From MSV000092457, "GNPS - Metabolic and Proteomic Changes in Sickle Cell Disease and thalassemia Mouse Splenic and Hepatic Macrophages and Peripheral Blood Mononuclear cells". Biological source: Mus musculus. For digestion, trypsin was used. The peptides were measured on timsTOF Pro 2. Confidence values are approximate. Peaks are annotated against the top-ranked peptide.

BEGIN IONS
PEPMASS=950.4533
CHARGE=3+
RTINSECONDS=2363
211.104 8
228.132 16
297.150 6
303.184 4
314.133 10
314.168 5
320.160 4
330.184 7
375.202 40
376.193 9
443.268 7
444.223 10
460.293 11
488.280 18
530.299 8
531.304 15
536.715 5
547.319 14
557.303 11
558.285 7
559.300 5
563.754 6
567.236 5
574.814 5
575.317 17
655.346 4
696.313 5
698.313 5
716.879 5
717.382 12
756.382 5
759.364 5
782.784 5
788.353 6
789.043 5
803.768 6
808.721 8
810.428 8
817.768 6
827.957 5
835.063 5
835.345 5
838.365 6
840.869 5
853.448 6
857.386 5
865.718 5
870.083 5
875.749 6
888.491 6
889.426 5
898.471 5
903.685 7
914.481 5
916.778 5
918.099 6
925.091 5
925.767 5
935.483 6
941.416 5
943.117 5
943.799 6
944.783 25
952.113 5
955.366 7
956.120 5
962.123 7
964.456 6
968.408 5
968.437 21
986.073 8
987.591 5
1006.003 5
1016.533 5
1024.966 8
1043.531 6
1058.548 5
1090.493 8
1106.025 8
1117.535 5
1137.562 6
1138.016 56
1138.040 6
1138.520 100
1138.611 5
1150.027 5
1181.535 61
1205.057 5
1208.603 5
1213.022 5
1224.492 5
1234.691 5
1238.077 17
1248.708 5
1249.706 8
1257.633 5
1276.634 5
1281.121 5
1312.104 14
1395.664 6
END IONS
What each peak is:
567.236  y10²⁺
968.437  y18²⁺
1024.966  y19²⁺ +L
1138.016  y21²⁺ +PE
1181.535  y22²⁺ +S
1238.077  y23²⁺ +L
228.132  b2 +LN
375.202  b3 +F
488.280  b4 +L
575.317  b5 +S
914.481  b8 +PEL
211.104  b2-NH3
557.303  b5-H2O
558.285  b5-NH3
655.346  b6-NH3
1234.691  b12-H2O
460.293  a4
547.319  a5
944.783  parent-NH3³⁺
314.133  internal SPE
1138.520  y21²⁺ isotope
Peptide: LNFLSPELPAVAEFSTNETM[Oxidation]GHSADR (strong)
Modifications: oxidation on M20; Monoisotopic mass: 2848.3338 Da; Share of listed intensity explained: 49%; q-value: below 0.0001; Species: Mus musculus; Stretches of unproven order: L1-N2, P6-E7, P9-T16, N17-R26